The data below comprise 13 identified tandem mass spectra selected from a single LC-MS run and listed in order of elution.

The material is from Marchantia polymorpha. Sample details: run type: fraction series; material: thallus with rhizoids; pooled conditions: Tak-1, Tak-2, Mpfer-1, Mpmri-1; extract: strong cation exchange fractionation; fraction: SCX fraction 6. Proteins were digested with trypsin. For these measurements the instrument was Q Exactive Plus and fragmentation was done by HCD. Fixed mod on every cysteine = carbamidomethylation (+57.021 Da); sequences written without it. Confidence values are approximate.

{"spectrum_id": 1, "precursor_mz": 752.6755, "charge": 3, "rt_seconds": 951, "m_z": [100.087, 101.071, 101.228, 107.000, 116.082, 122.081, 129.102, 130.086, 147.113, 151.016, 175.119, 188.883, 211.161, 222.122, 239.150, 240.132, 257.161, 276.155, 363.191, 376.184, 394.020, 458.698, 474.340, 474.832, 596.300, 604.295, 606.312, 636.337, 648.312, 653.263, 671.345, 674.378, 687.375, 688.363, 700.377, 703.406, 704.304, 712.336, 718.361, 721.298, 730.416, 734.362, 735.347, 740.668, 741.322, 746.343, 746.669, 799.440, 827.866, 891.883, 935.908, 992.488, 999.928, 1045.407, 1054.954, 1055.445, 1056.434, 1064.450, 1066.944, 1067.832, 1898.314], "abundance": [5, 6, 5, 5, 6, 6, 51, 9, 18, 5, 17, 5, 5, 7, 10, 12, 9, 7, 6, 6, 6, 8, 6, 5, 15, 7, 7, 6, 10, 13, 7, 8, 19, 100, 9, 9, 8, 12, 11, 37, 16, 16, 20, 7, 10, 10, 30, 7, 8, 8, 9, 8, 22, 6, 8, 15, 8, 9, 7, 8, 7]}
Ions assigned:
y1-H2O: 129.102
parent-NH3³⁺: 746.669
y19²⁺: 999.928
y7: 735.347
y1: 147.113
y20-NH3²⁺: 1055.445
y13²⁺: 712.336
b2-NH3: 240.132
b2-H2O: 239.150
parent-H2O³⁺: 746.343
b2: 257.161
y1-NH3: 130.086
b20²⁺: 1054.954
y17²⁺: 891.883
y9: 992.488
y15²⁺: 827.866
y11²⁺: 604.295
y2: 276.155
y6: 606.312
y3: 363.191
Q immonium: 101.071
Assignment: KQESGACAESSQEKEAATSEK isolated at M+1
Confidence: very high

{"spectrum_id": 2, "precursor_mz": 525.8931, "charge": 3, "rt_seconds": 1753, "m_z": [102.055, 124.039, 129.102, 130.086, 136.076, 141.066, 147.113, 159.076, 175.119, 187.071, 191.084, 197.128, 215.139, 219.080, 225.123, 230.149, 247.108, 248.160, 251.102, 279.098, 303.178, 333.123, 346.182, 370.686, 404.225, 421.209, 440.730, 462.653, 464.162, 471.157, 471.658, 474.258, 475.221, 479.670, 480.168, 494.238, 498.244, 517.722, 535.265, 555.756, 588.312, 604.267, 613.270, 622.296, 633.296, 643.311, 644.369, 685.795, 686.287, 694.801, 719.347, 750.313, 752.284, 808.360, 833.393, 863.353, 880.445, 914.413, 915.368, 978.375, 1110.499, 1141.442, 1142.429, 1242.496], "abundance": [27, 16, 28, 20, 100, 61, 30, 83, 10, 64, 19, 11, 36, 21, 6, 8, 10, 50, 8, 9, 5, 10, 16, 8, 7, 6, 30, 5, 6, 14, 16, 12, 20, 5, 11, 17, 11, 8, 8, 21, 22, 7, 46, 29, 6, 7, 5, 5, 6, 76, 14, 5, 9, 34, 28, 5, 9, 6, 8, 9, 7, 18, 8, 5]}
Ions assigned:
Y immonium: 136.076
a2: 159.076
y11²⁺: 694.801
b2: 187.071
y2: 248.160
y10²⁺: 613.270
y1: 147.113
y7²⁺: 440.730
y1-H2O: 129.102
E immonium: 102.055
y9²⁺: 555.756
y1-NH3: 130.086
y4: 474.258
y8²⁺: 498.244
int YD: 279.098
y7: 880.445
y2-H2O: 230.149
int YD-CO: 251.102
y9: 1110.499
y10-H2O²⁺: 604.267
y11-NH3²⁺: 686.287
y11-H2O²⁺: 685.795
y12-H2O²⁺: 750.313
Assignment: GEYDDDSRYPETK isolated at M+1
Confidence: very high

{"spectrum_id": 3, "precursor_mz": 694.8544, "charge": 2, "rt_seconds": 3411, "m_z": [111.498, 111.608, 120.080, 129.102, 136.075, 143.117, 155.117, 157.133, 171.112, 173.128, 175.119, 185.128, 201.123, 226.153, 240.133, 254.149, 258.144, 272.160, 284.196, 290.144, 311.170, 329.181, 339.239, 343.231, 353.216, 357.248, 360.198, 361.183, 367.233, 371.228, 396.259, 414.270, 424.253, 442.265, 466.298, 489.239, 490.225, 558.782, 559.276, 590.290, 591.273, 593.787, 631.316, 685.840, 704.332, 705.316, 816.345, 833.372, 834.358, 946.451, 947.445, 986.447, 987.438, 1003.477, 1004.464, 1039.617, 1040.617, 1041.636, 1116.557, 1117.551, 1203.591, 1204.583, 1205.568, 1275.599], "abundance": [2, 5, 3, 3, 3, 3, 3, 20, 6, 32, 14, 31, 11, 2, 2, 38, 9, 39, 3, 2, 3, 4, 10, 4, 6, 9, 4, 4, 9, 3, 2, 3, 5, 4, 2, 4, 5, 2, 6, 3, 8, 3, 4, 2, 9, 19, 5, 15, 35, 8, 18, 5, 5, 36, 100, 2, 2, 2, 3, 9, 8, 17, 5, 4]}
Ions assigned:
y9: 1004.464
b3: 272.160
b3-H2O: 254.149
y7: 834.358
int SI-CO: 173.128
b2: 185.128
a2: 157.133
y6: 705.316
y8: 947.445
y11: 1204.583
y1: 175.119
int SI: 201.123
b4-H2O: 367.233
y10: 1117.551
int SIG: 258.144
y5: 591.273
int IG: 171.112
y10²⁺: 559.276
b5-H2O: 424.253
y7-H2O: 816.345
y9-H2O: 986.447
y4: 490.225
y9-NH3: 987.438
y3: 361.183
b5: 442.265
int ASIG: 329.181
int IG-CO: 143.117
y11-H2O²⁺: 593.787
a5: 414.270
int SIGL: 371.228
int IGL: 284.196
y2: 290.144
int SIG-H2O: 240.133
Assignment: LASIGLENTEAN[Deamidated]R
Confidence: very high

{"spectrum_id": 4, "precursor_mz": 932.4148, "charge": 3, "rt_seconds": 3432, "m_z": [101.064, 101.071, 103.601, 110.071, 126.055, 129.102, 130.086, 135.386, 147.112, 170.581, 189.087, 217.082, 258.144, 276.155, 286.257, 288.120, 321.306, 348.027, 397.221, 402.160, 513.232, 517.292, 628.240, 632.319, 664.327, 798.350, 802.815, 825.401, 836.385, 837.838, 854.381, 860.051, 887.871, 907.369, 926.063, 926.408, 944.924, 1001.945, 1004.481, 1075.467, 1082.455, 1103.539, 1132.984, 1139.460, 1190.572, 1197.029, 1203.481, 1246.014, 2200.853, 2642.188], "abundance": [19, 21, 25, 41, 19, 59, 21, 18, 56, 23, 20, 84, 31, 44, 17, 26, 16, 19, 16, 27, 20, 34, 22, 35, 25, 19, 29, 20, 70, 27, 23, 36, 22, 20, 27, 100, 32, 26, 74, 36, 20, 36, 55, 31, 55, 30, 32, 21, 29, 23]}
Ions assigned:
parent-NH3³⁺: 926.408
b2: 217.082
y9: 1004.481
y15²⁺: 836.385
y1-H2O: 129.102
y1: 147.112
y20²⁺: 1132.984
y11: 1190.572
y2: 276.155
H immonium: 110.071
y10: 1103.539
y23³⁺: 860.051
y19²⁺: 1075.467
y5: 632.319
y4: 517.292
b22²⁺: 1203.481
b21²⁺: 1139.460
y2-H2O: 258.144
y21²⁺: 1197.029
b14²⁺: 802.815
b15-NH3²⁺: 837.838
parent-H2O³⁺: 926.063
b4: 402.160
y18²⁺: 1001.945
b3: 288.120
y12²⁺: 664.327
b6-NH3: 628.240
y1-NH3: 130.086
Q immonium: 101.071
a2: 189.087
b8: 907.369
b5-NH3: 513.232
Assignment: SEANKDFDTDSQEHSVGSLDDQIEK isolated at M+1
Confidence: very high

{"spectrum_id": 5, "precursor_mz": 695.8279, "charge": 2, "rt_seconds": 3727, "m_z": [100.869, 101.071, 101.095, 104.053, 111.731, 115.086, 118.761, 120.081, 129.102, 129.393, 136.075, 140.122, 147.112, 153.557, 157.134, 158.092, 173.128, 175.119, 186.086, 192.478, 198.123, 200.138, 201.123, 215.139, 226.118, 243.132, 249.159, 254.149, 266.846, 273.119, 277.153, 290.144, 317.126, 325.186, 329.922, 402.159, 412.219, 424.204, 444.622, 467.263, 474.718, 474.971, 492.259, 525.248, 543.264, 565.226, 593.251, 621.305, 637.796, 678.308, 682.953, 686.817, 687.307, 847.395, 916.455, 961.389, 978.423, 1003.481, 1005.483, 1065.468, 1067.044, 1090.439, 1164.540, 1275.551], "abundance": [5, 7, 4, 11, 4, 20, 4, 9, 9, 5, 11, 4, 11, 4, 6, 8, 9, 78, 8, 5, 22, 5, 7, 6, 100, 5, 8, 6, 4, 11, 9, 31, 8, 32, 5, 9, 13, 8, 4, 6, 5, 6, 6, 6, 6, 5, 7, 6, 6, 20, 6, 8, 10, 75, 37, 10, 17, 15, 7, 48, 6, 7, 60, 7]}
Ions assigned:
b2: 226.118
y1: 175.119
y7: 847.395
y10: 1164.540
y9: 1065.468
b3: 325.186
a2: 198.123
y8: 978.423
b4: 412.219
M immonium: 104.053
parent-NH3²⁺: 686.817
y1-NH3: 158.092
y7²⁺: 424.204
y11-NH3: 1275.551
Q immonium: 101.071
b5: 543.264
b5-H2O: 525.248
y4: 492.259
y11-H2O²⁺: 637.796
y5: 621.305
Assignment: PQVSMPEESMVR isolated at M+1
Confidence: very high

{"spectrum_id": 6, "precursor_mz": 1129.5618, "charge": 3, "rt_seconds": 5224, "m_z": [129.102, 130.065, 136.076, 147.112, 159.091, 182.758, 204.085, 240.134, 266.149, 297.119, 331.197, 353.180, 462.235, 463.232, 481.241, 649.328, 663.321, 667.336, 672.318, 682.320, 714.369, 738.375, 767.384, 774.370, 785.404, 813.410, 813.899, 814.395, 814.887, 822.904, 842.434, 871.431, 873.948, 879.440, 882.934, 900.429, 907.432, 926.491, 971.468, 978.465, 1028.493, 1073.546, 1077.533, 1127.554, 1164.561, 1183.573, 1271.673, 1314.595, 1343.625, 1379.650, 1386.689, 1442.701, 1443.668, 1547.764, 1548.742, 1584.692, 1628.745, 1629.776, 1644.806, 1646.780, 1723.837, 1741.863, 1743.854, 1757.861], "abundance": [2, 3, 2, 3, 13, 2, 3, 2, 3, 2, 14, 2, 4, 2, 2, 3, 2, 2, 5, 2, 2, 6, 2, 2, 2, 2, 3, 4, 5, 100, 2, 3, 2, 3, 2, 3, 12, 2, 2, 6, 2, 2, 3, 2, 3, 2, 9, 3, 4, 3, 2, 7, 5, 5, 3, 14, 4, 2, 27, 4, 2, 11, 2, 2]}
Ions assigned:
y16²⁺: 822.904
y16: 1644.806
y3: 331.197
W immonium: 159.091
y8: 907.432
b16: 1741.863
b14: 1442.701
y9: 978.465
y15: 1547.764
b13²⁺: 672.318
b15²⁺: 814.887
y4: 462.235
y16-NH3²⁺: 814.395
b13: 1343.625
b16²⁺: 871.431
y16-H2O²⁺: 813.899
y11: 1164.561
y17²⁺: 879.440
y13: 1379.650
b8: 900.429
y1: 147.112
int PPA: 266.149
y10: 1077.533
b16-H2O: 1723.837
y1-H2O: 129.102
b11: 1127.554
b10: 1028.493
b2-H2O: 240.134
int PPAS: 353.180
y15²⁺: 774.370
b9: 971.468
Y immonium: 136.076
int PPASQ: 481.241
b13-H2O²⁺: 663.321
y17: 1757.861
b7-H2O: 767.384
b7: 785.404
y6: 682.320
b6: 714.369
Assignment: EKVDELADAGVTDVWLPPASQSVAPQGYMPSK isolated at M+1
Confidence: very high

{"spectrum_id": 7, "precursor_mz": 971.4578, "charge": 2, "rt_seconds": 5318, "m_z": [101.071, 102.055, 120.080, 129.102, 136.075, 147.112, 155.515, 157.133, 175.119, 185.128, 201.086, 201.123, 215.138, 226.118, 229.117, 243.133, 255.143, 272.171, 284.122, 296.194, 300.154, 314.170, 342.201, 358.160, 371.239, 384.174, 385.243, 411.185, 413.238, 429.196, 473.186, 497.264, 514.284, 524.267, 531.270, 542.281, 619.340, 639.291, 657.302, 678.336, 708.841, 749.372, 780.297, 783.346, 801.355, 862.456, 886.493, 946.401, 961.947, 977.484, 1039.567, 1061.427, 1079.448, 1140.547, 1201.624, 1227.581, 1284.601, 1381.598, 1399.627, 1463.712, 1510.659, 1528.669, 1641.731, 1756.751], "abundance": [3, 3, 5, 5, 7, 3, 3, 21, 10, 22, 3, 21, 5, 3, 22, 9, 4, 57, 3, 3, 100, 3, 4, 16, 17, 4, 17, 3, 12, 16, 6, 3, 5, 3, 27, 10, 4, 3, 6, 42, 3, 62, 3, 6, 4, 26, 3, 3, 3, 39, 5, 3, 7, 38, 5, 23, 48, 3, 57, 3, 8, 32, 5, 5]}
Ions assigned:
b3: 300.154
y6: 749.372
y2: 272.171
y12: 1399.627
y11: 1284.601
y5: 678.336
y8: 977.484
y9: 1140.547
y13: 1528.669
y4: 531.270
y7: 862.456
y10: 1227.581
b2: 185.128
int LD: 229.117
a2: 157.133
int LD-CO: 201.123
y3: 371.239
a4: 385.243
int DLE: 358.160
b4: 413.238
y1: 175.119
b5: 542.281
int LE: 243.133
y13-H2O: 1510.659
Y immonium: 136.075
b10: 1079.448
b6: 657.302
b8-H2O: 783.346
int DLED: 473.186
F immonium: 120.080
a5: 514.284
int LE-CO: 215.138
b8: 801.355
y2-NH3: 255.143
int LDL: 342.201
parent-H2O²⁺: 961.947
b5-H2O: 524.267
b6-H2O: 639.291
E immonium: 102.055
Assignment: ALDLEDGSYDIAFCVPR isolated at M+1
Confidence: very high

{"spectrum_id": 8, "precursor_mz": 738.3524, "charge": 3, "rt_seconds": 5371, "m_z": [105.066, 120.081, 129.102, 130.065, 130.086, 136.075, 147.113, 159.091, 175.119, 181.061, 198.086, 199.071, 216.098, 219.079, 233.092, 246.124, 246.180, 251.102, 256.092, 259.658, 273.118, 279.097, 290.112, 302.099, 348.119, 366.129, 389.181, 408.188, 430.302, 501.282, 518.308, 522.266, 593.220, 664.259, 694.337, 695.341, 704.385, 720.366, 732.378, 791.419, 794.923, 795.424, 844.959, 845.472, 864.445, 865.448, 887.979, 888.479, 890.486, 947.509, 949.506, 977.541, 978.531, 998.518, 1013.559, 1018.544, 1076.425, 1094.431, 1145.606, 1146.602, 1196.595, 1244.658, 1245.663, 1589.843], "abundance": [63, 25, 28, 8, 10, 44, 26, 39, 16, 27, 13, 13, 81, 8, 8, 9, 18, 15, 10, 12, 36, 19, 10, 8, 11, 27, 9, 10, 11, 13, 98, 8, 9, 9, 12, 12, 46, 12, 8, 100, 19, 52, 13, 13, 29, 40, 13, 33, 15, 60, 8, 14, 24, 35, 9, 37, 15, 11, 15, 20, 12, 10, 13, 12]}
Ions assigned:
y6: 791.419
y4: 518.308
b3: 216.098
y8: 947.509
y5: 704.385
W immonium: 159.091
y9: 1018.544
int GGTG: 273.118
F immonium: 120.081
y1: 175.119
b13-H2O: 1076.425
y7: 890.486
b3-H2O: 198.086
y4-NH3: 501.282
y4²⁺: 259.658
b13: 1094.431
b6: 593.220
b7: 664.259
int ADD: 302.099
Assignment: GSADDFATGGTGGVAGVSWPVFR isolated at M+2
Confidence: very high

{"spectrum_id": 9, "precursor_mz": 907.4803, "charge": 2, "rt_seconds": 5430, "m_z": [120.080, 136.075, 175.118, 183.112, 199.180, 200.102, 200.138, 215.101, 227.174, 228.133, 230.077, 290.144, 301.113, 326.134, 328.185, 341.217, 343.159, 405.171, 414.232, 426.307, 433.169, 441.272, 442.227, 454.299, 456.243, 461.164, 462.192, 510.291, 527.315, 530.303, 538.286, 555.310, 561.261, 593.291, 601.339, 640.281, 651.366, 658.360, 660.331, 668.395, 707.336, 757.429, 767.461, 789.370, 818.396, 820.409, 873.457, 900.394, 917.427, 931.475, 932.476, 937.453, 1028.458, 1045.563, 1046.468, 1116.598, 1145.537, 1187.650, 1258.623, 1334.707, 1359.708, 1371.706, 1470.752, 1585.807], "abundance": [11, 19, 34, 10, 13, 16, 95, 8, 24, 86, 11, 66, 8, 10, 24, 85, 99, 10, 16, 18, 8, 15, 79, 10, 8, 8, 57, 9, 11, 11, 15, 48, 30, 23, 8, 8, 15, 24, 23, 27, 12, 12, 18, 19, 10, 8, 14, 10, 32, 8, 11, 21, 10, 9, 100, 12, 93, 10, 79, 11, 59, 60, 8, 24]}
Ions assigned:
y9: 1046.468
b3: 343.159
a2: 200.138
y10: 1145.537
b2: 228.133
y11: 1258.623
b4: 442.227
y2: 290.144
y12: 1371.706
y4: 462.192
b5: 555.310
y1: 175.118
y8: 917.427
y5: 561.261
b6: 668.395
y14: 1585.807
int IDV: 328.185
int LL: 227.174
y6: 660.331
y7: 789.370
b7: 767.461
a4: 414.232
b5-NH3: 538.286
int IDVL: 441.272
b6-NH3: 651.366
int LL-CO: 199.180
a5: 527.315
b12-NH3: 1334.707
y3: 405.171
b3-NH3: 326.134
y9-H2O: 1028.458
y8-NH3: 900.394
int QEVV: 456.243
int DV: 215.101
Assignment: NIDVLLVEQEVVGDDR isolated at M+1
Confidence: high

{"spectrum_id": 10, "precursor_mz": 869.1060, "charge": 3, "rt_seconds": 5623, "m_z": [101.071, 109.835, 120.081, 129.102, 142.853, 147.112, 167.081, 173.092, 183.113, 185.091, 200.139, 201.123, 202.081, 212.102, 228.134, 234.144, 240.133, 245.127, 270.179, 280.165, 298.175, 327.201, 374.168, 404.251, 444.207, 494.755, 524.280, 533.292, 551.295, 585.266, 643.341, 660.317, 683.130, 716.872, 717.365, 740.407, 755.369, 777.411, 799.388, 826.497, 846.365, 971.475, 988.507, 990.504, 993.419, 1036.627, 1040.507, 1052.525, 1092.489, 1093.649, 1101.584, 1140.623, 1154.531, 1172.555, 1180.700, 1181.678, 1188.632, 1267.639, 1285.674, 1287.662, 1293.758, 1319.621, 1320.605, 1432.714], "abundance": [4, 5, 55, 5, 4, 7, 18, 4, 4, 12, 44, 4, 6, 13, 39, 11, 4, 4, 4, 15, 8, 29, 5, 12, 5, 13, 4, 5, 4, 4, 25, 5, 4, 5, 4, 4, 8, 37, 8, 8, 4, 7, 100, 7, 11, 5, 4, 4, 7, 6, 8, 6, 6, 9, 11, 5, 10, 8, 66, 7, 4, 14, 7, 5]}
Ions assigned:
y9: 988.507
y12: 1285.674
F immonium: 120.081
a2: 200.139
b2: 228.134
y7: 777.411
b3: 327.201
y12²⁺: 643.341
int PS-H2O: 167.081
int PSL-H2O: 280.165
b13: 1319.621
y9²⁺: 494.755
int PN: 212.102
int PS: 185.091
y4: 404.251
y2: 234.144
y11: 1188.632
b12: 1172.555
b8: 799.388
y10: 1101.584
int PSL: 298.175
b10: 971.475
y1: 147.112
b12-H2O: 1154.531
int SN: 202.081
int PFE: 374.168
y5: 533.292
y1-H2O: 129.102
y13²⁺: 716.872
int FP: 245.127
int LVG: 270.179
y10²⁺: 551.295
int PNPFE: 585.266
int SL-H2O: 183.113
Q immonium: 101.071
b11-H2O: 1040.507
int AT: 173.092
b6-H2O: 524.280
int SL: 201.123
Assignment: NLVGSAQEATSNFPSLPNPFEGISK isolated at M+1
Confidence: very high

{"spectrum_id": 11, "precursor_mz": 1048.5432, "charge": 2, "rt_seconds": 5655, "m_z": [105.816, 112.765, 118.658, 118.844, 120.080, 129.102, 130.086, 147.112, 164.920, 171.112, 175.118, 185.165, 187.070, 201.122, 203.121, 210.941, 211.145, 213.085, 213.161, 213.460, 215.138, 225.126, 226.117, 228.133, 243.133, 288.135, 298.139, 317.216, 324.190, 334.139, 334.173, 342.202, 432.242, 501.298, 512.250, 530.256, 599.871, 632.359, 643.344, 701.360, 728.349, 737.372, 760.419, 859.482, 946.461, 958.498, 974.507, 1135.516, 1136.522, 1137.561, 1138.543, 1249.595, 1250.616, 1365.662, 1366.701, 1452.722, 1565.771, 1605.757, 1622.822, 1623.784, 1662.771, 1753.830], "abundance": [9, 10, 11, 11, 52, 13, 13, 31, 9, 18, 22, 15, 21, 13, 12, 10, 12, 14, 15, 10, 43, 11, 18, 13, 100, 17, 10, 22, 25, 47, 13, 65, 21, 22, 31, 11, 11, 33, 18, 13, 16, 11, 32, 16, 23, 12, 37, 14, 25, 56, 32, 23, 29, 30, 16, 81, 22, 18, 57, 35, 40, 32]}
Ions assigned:
b2: 243.133
y13: 1452.722
b3: 342.202
y15: 1622.822
y10: 1137.561
a2: 215.138
y9: 974.507
y6: 632.359
y7: 760.419
y16: 1753.830
y1: 147.112
b5-H2O: 512.250
y12: 1365.662
b3-H2O: 324.190
y14: 1565.771
y3: 317.216
y4: 432.242
b6: 643.344
int GL: 171.112
int VMG: 288.135
y8: 859.482
y1-NH3: 130.086
y1-H2O: 129.102
int LS: 201.122
int VQ: 228.133
b9: 958.498
b5: 530.256
b2-H2O: 225.126
Assignment: ELVMGLSDLYDVQSIDGIK isolated at M+1
Confidence: high

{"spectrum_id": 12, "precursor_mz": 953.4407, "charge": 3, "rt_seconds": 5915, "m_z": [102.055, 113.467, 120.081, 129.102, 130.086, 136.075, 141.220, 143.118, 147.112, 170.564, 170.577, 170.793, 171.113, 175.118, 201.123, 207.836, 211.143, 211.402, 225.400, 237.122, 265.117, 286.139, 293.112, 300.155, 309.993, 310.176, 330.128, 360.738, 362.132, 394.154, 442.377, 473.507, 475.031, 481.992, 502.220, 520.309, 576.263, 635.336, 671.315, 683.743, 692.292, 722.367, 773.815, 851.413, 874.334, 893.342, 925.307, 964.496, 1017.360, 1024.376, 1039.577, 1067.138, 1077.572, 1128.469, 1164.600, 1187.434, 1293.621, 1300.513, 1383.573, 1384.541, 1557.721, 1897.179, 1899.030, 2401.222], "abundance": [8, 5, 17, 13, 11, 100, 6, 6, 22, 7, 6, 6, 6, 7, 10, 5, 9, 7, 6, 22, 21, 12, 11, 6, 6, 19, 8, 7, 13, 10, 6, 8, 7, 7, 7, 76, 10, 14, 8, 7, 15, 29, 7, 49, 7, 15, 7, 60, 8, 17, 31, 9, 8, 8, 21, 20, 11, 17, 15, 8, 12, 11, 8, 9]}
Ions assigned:
Y immonium: 136.075
y4: 520.309
y8: 964.496
y7: 851.413
y6: 722.367
y1: 147.112
int TY-CO: 237.122
int TY: 265.117
y10: 1164.600
b10: 1187.434
y2: 310.176
F immonium: 120.081
b11: 1300.513
b9: 1024.376
b12-H2O: 1383.573
b8: 893.342
y5: 635.336
y1-H2O: 129.102
b3: 286.139
int YE: 293.112
y1-NH3: 130.086
int SL: 201.123
int PL: 211.143
y9: 1077.572
E immonium: 102.055
b5-H2O: 502.220
a2: 143.118
b2: 171.113
Assignment: VADFSDEEMYITYESLLESDPLYK isolated at M+1
Confidence: very high

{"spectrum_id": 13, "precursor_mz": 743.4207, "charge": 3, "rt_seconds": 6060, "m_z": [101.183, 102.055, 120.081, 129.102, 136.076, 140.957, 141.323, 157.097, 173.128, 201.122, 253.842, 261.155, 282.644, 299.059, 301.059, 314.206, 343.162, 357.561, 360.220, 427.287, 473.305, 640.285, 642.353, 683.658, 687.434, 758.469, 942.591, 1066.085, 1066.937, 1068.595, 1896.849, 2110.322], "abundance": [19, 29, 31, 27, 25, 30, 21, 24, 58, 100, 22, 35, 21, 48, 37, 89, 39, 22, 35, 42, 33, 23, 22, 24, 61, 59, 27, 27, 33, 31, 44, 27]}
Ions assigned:
b2: 201.122
b3: 314.206
y6: 687.434
y7: 758.469
a2: 173.128
b4: 427.287
y2: 261.155
y3: 360.220
y4: 473.305
E immonium: 102.055
y1-H2O: 129.102
y9: 942.591
Assignment: SLLIVAEDVESEALATLIVNK isolated at M+1
Confidence: high